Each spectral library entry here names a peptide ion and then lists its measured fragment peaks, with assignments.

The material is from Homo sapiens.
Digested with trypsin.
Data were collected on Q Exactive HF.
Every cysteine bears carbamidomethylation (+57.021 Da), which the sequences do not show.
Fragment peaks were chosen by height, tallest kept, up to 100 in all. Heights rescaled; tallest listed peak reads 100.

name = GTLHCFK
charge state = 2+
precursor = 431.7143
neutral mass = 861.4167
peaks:
peak 704.353 / 26 = y5
peak 636.338 / 4
peak 603.348 / 21
peak 591.269 / 84 = y4
peak 585.244 / 6
peak 574.295 / 6
peak 573.263 / 6 = y4-H2O
peak 569.252 / 5 = b5
peak 531.281 / 7
peak 516.314 / 18
peak 454.211 / 80 = y3
peak 445.164 / 7 = internal HCF
peak 437.238 / 6
peak 427.154 / 16
peak 422.718 / 20
peak 414.254 / 5
peak 411.179 / 20 = internal LHC
peak 403.206 / 5 = y6++
peak 394.198 / 6 = y6-H2O++
peak 392.184 / 8
peak 381.225 / 6
peak 369.123 / 5
peak 352.681 / 15 = y5++
peak 344.153 / 4
peak 339.464 / 3
peak 336.144 / 7
peak 335.663 / 5
peak 308.106 / 7 = internal CF
peak 298.096 / 62 = internal HC
peak 296.139 / 58 = y4++
peak 294.182 / 14 = y2
peak 289.160 / 8
peak 288.206 / 14
peak 287.649 / 7
peak 281.071 / 4
peak 280.112 / 27 = internal CF-CO
peak 260.199 / 5
peak 251.151 / 23 = internal LH
peak 230.133 / 7
peak 229.131 / 4
peak 226.154 / 14
peak 223.157 / 4 = internal LH-CO
peak 215.115 / 7
peak 214.101 / 7
peak 208.589 / 9
peak 200.107 / 5
peak 199.070 / 5
peak 187.144 / 21
peak 184.108 / 4
peak 175.119 / 53
peak 173.129 / 5
peak 167.081 / 33
peak 159.077 / 18 = b2
peak 158.092 / 8
peak 157.133 / 4
peak 155.093 / 8
peak 147.113 / 52 = y1
peak 143.081 / 5
peak 141.102 / 5
peak 141.066 / 9 = b2-H2O
peak 138.789 / 3
peak 136.076 / 8
peak 131.081 / 33 = a2
peak 130.087 / 44 = y1-NH3
peak 129.102 / 100 = y1-H2O
peak 126.311 / 4
peak 123.766 / 3
peak 120.081 / 18 = Imm-F
peak 119.509 / 4
peak 117.289 / 4
peak 115.087 / 6
peak 113.072 / 27
peak 110.072 / 86 = Imm-H
peak 101.071 / 7
Confidence: high

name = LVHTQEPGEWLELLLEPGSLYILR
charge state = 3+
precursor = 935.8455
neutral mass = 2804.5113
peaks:
peak 2403.119 / 2
peak 2159.105 / 2
peak 2153.874 / 2
peak 1532.771 / 3 = b13
peak 1419.675 / 9 = b12
peak 1386.799 / 2
peak 1290.609 / 2
peak 1273.738 / 9 = y11
peak 1245.666 / 2
peak 1233.624 / 2
peak 1177.560 / 13 = b10
peak 1160.671 / 30 = y10
peak 1047.582 / 33 = y9
peak 1029.576 / 3 = y9-H2O
peak 1002.407 / 2
peak 991.487 / 13 = b9
peak 950.492 / 2
peak 938.470 / 2
peak 918.541 / 100 = y8
peak 821.480 / 3 = y7
peak 766.887 / 7 = b13++
peak 764.464 / 2 = y6
peak 757.893 / 3 = b13-H2O++
peak 717.349 / 2
peak 712.329 / 6 = internal PGEWLE
peak 710.348 / 26 = b12++
peak 708.366 / 13 = b6
peak 701.844 / 2 = b12-NH3++
peak 645.828 / 16 = b11++
peak 621.439 / 2
peak 604.271 / 2
peak 589.281 / 12 = b10++
peak 564.348 / 3 = y4
peak 505.299 / 2
peak 496.222 / 3
peak 470.206 / 6
peak 459.772 / 6 = y8++
peak 451.265 / 2 = b4
peak 429.214 / 6 = internal EWL
peak 362.391 / 1
peak 356.214 / 3 = internal LEL
peak 340.920 / 2
peak 337.590 / 1
peak 308.536 / 1
peak 300.171 / 2 = internal WL
peak 288.205 / 2 = y2
peak 284.124 / 8 = internal EPG
peak 272.175 / 3 = internal WL-CO
peak 259.485 / 1
peak 243.133 / 9 = internal LE
peak 227.175 / 7 = internal LL
peak 215.138 / 2 = internal LE-CO
peak 199.181 / 3 = internal LL-CO
peak 197.129 / 2
peak 175.118 / 5 = y1
peak 159.092 / 19 = Imm-W
peak 155.081 / 3 = internal PG
peak 130.066 / 5
Confidence: high

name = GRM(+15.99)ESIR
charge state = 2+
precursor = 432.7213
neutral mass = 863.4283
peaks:
peak 735.341 / 1
peak 709.322 / 3
peak 690.323 / 1 = b6
peak 687.336 / 1
peak 662.323 / 1
peak 652.302 / 1
peak 644.333 / 1
peak 626.328 / 4 = b6-CH4SO
peak 598.330 / 3
peak 587.317 / 6 = y5-CH4SO
peak 577.239 / 1 = b5
peak 513.242 / 4 = b5-CH4SO
peak 504.278 / 2 = y4
peak 425.210 / 2
peak 423.710 / 6 = parent-H2O++
peak 400.723 / 100 = parent-CH4SO++
peak 392.212 / 2
peak 391.717 / 1
peak 387.212 / 3
peak 383.696 / 1
peak 383.205 / 2
peak 375.237 / 3 = y3
peak 363.698 / 3
peak 357.705 / 6
peak 351.201 / 2
peak 214.131 / 2 = b2
peak 197.103 / 5 = b2-NH3
peak 186.135 / 1 = a2
peak 175.119 / 14 = y1
peak 158.093 / 4 = y1-NH3
peak 155.118 / 1
peak 155.081 / 1
peak 140.082 / 1
peak 129.103 / 2
peak 116.071 / 2
peak 115.087 / 2
peak 112.088 / 2 = Imm-R-NH3
peak 110.097 / 1
Confidence: high

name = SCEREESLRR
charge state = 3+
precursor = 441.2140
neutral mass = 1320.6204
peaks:
peak 1008.457 / 6
peak 791.295 / 23 = b6
peak 763.299 / 17 = a6
peak 662.260 / 17 = b5
peak 652.807 / 7
peak 634.263 / 9 = a5
peak 631.796 / 7
peak 631.294 / 7
peak 617.806 / 6 = y9++
peak 609.289 / 84 = y9-NH3++
peak 600.780 / 9
peak 600.280 / 6
peak 597.301 / 4
peak 587.780 / 14
peak 583.267 / 48
peak 578.776 / 5
peak 574.757 / 7
peak 574.264 / 9 = b9++
peak 563.790 / 6
peak 539.748 / 7
peak 537.781 / 6 = y8++
peak 533.214 / 7 = b4
peak 529.273 / 99 = y8-NH3++
peak 520.765 / 27
peak 520.269 / 25
peak 516.776 / 5
peak 514.311 / 18 = y4-NH3
peak 507.771 / 26
peak 498.766 / 7
peak 473.261 / 5 = y7++
peak 464.751 / 32 = y7-NH3++
peak 443.740 / 4
peak 435.541 / 58 = parent-NH3+++
peak 435.217 / 31 = parent-H2O+++
peak 431.212 / 20
peak 429.869 / 14
peak 429.536 / 8
peak 427.276 / 6 = y3-NH3
peak 427.206 / 7
peak 412.205 / 9 = y9+++
peak 410.879 / 27
peak 406.867 / 5
peak 406.528 / 18
peak 395.214 / 23 = y6++
peak 375.235 / 6
peak 330.694 / 48 = y5++
peak 321.688 / 9 = y5-H2O++
peak 315.845 / 23 = y7+++
peak 314.195 / 6 = y2-NH3
peak 310.169 / 6
peak 266.172 / 100 = y4++
peak 249.123 / 4
peak 248.070 / 33 = b2
peak 222.656 / 5 = y3++
peak 220.075 / 14 = a2
peak 213.033 / 22
peak 208.846 / 8
peak 175.119 / 91 = y1
peak 158.092 / 5 = y1-NH3
peak 157.109 / 5 = y1-H2O
peak 147.113 / 6
peak 133.043 / 15 = Imm-C(cam)
peak 131.082 / 15
peak 130.087 / 6
peak 129.102 / 54
peak 129.065 / 4
peak 120.081 / 6
peak 117.285 / 5
peak 115.190 / 4
peak 115.087 / 7
peak 112.088 / 30 = Imm-R-NH3
peak 105.066 / 73
peak 104.053 / 4
peak 102.055 / 16 = Imm-E
Confidence: high

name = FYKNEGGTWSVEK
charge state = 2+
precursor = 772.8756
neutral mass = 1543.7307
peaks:
peak 1235.588 / 6
peak 1106.495 / 20 = y10
peak 992.465 / 6 = y9
peak 863.425 / 19 = y8
peak 755.440 / 6
peak 682.315 / 5 = b5
peak 617.802 / 9 = y11++
peak 462.253 / 8 = y4
peak 417.100 / 4
peak 413.260 / 4
peak 411.699 / 4
peak 374.194 / 5
peak 355.893 / 5
peak 311.139 / 4 = b2
peak 309.934 / 4
peak 292.165 / 8 = internal YK
peak 283.143 / 32 = a2
peak 276.155 / 10 = y2
peak 258.144 / 9 = y2-H2O
peak 240.997 / 4
peak 240.134 / 6
peak 218.058 / 4
peak 209.234 / 4
peak 183.496 / 4
peak 149.762 / 4
peak 147.113 / 17 = y1
peak 136.076 / 33 = Imm-Y
peak 129.102 / 100 = y1-H2O
peak 120.081 / 17 = Imm-F
peak 117.265 / 5
peak 116.765 / 4
peak 103.315 / 4
peak 102.056 / 5 = Imm-E
Confidence: high